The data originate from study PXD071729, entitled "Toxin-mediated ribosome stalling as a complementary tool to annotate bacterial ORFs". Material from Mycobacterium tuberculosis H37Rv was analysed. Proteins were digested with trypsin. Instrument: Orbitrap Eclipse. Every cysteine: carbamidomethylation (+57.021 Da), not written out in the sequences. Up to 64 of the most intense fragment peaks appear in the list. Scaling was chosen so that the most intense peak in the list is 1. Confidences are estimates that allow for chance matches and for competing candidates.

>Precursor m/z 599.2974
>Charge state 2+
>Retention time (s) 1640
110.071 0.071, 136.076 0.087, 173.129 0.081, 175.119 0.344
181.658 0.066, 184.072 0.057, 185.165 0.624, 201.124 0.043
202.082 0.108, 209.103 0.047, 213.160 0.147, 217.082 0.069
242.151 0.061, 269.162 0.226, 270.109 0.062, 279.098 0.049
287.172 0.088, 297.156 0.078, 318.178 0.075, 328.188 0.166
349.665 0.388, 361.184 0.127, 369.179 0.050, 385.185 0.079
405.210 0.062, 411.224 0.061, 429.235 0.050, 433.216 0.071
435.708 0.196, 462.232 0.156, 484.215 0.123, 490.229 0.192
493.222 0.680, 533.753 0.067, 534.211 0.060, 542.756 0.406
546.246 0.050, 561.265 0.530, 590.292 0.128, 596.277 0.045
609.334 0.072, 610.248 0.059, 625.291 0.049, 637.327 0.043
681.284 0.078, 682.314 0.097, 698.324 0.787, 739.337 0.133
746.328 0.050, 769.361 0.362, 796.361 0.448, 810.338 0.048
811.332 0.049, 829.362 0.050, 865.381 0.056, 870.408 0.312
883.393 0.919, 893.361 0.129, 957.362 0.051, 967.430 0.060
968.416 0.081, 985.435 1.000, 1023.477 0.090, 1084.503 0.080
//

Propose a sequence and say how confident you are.
LVDTAHAEADR
Confidence: almost certain

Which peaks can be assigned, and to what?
[(110.071, "imm H"), (175.119, "y1"), (185.165, "a2"), (209.103, "int. AH"), (213.160, "b2"), (217.082, "int. DT"), (328.188, "b3"), (349.665, "y6++"), (361.184, "y3"), (385.185, "y7++"), (411.224, "b4-H2O"), (429.235, "b4"), (435.708, "y8++"), (484.215, "y9-H2O++"), (490.229, "y4"), (493.222, "y9++"), (533.753, "y10-H2O++"), (542.756, "y10++"), (561.265, "y5"), (590.292, "parent-H2O++"), (609.334, "a6"), (637.327, "b6"), (698.324, "y6"), (769.361, "y7"), (870.408, "y8"), (967.430, "y9-H2O"), (968.416, "y9-NH3"), (985.435, "y9"), (1023.477, "b10"), (1084.503, "y10")]

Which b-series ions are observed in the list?
b2, b3, b4, b6 and b10.